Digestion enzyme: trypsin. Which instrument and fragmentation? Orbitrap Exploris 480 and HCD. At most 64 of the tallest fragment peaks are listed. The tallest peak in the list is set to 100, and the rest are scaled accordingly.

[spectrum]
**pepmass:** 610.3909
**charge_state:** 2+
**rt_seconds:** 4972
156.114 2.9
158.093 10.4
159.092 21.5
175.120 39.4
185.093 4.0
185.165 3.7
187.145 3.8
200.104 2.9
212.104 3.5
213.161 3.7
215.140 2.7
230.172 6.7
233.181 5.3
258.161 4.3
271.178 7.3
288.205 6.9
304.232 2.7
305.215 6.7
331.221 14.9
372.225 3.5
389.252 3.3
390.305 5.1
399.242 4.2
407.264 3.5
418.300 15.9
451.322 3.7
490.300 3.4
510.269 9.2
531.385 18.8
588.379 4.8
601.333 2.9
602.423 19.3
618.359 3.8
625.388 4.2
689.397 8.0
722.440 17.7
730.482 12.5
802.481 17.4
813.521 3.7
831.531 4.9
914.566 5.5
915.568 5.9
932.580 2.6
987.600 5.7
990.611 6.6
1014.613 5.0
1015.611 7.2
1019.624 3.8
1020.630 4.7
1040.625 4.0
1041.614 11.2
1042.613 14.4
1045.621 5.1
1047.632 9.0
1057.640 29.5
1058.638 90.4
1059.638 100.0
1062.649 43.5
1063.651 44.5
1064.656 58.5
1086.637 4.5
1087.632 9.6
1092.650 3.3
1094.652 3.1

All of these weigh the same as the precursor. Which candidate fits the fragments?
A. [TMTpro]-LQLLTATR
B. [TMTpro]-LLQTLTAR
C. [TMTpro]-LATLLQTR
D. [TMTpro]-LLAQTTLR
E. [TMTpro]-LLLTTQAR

Answer: D

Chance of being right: 99%
Ions assigned:
ion	m/z
y1-NH3	158.093
y1	175.120
y2-NH3	271.178
y2	288.205
intact tag	305.215
y3-NH3	372.225
y3	389.252
a1	390.305
b1	418.300
y4	490.300
b2	531.385
y5-NH3	601.333
b3	602.423
y5	618.359
y6	689.397
b4	730.482
y7	802.481
b5-H2O	813.521
b5	831.531
b6-H2O	914.566
b6-H2O+i	915.568
b6	932.580